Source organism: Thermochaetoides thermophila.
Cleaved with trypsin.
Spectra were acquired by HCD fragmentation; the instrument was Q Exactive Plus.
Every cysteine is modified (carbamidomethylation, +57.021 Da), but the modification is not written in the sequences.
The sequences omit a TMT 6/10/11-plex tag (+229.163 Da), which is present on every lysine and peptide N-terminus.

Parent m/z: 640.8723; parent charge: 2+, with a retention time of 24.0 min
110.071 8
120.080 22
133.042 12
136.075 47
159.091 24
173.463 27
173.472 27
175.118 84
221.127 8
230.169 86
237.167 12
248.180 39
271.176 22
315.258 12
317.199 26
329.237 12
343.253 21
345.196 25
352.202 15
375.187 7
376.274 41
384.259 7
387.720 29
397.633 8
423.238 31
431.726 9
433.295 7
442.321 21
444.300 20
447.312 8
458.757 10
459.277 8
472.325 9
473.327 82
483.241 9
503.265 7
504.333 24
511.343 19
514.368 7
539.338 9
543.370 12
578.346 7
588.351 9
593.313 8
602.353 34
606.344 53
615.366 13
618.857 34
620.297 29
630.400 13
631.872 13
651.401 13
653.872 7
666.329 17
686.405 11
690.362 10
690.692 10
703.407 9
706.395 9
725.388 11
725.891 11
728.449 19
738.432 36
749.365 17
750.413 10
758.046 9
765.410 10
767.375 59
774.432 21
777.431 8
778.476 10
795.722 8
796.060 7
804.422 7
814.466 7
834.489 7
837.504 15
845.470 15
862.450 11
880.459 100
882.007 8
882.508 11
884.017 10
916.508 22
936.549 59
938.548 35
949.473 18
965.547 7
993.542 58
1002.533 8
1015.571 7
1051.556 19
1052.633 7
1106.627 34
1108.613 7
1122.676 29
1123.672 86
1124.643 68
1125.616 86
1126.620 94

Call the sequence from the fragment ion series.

Precursor record: m/z 640.8723 | charge 2+ | neutral mass 1279.730 Da.

Take water plus a proton (19.018) as the start and read the y series from the C-terminus:
y1 175.118: +156.100 = R
y(n) 514.368: +339.250 = an unresolved gap
y(n) 778.476: +264.108 = maybe T + Y; order not shown
y(n) 936.549: +158.073 = maybe A + S, or G + T; order not shown
The whole peptide (MH+) lies 344.19 above the last y ion, matching D with the terminal +229.16

The b ions, taken from the N-terminus, build up from a proton (1.007):
b1 345.196: +344.189 = D with the terminal +229.16
b3 503.265: +158.069 = maybe A + S, or G + T; order not shown
b4 666.329: +163.064 = Y
b5 767.375: +101.046 = T
b6 880.459: +113.084 = L/I
b7 993.542: +113.083 = L/I
b8 1106.627: +113.085 = L/I
Last b ion to whole peptide (MH+, less water): 156.10 = R

So far the sequence reads D(158.069 Da)YTLLLR, with masses in place of the unread parts. Mass does not tell L from I, so L stands for either.

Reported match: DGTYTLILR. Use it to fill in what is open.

- GT: calculated 158.069, observed 158.069
The whole peptide comes to 1279.734 Da, against 1279.730 measured.

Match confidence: near certain
Peak annotations: 136.08: immonium Y, 175.12: y1, 230.17: intact tag, 271.18: y2-NH3, 317.20: a1, 345.20: b1, 384.26: y3-NH3, 503.27: b3, 514.37: y4, 631.87: prec-H2O++, 666.33: b4, 749.37: b5-H2O, 767.38: b5, 778.48: y6, 862.45: b6-H2O, 880.46: b6, 936.55: y8, 965.55: a7, 993.54: b7, 1106.63: b8